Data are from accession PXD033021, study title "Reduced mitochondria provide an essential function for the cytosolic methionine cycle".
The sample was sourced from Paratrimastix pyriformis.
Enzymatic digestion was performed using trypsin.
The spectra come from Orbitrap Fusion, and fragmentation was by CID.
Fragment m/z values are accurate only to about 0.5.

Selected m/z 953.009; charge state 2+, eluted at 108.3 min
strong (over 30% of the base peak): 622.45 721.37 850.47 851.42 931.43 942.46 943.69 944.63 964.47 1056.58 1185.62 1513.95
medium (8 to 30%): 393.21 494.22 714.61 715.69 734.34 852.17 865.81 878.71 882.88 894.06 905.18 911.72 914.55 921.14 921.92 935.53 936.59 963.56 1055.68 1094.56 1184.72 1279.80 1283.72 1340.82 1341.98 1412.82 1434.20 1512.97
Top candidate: [+229.1629]-YTAGVEIPTPIC[+57.0215]QAR
How sure: 99%
PTMs: a TMT 6/10/11-plex tag on the N-terminus and carbamidomethylation on C12; Share of listed intensity explained: 48%; Cleavages seen: 7 of 14
Peak identities:
m/z 393.21: b1
m/z 494.22: b2
m/z 622.45: b4
m/z 721.37: b5
m/z 850.47: b6
m/z 851.42: b6 iso1
m/z 935.53: a7
m/z 942.46: y8
m/z 963.56: b7
m/z 1055.68: y9
m/z 1184.72: y10
m/z 1283.72: y11
m/z 1340.82: y12
m/z 1341.98: y12 iso1
m/z 1512.97: y14
m/z 1513.95: b12-H2O